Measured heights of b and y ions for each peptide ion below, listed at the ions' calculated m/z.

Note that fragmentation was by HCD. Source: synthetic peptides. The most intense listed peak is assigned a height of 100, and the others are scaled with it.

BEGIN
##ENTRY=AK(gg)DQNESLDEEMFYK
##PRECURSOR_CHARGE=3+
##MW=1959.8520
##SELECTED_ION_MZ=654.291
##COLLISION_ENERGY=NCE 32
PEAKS
#1 147.113;27 y1
#2 310.176;45 y2
#3 314.182;13 b2
#4 336.159;5 b5^2+
#5 400.680;9 b6^2+
#6 429.209;12 b3
#7 444.196;5 b7^2+
#8 457.245;41 y3
#9 481.202;4 y7^2+
#10 557.268;18 b4
#11 588.285;34 y4
#12 671.311;26 b5
#13 717.328;28 y5
#14 800.353;16 b6
#15 846.370;37 y6
#16 887.385;16 b7
#17 961.397;100 y7
#18 1000.469;3 b8
#19 1074.481;32 y8
#20 1161.513;29 y9
#21 1290.556;3 y10
END

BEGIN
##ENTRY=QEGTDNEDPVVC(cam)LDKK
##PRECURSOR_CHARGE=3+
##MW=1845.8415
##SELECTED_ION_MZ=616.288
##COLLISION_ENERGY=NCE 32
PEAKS
#1 147.113;12 y1
#2 258.108;10 b2
#3 275.208;37 y2
#4 315.130;2 b3
#5 332.178;5 y5^2+
#6 381.713;7 y6^2+
#7 390.235;13 y3
#8 416.178;4 b4
#9 479.773;68 y8^2+
#10 503.319;13 y4
#11 531.205;5 b5
#12 537.287;13 y9^2+
#13 601.808;5 y10^2+
#14 645.247;8 b6
#15 658.829;12 y11^2+
#16 663.349;63 y5
#17 716.343;15 y12^2+
#18 762.418;89 y6
#19 774.290;4 b7
#20 795.377;11 y14^2+
#21 861.486;25 y7
#22 889.317;15 b8
#23 958.539;100 y8
#24 1073.566;20 y9
#25 1202.609;2 y10
END

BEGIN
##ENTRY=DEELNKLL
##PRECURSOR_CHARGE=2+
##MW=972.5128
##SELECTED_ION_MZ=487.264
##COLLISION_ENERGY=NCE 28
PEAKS
#1 132.102;39 y1
#2 245.077;100 b2
#3 245.186;13 y2
#4 365.174;6 b6^2+
#5 374.119;44 b3
#6 600.408;28 y5
#7 601.246;16 b5
#8 729.341;19 b6
#9 729.451;45 y6
#10 842.425;53 b7
END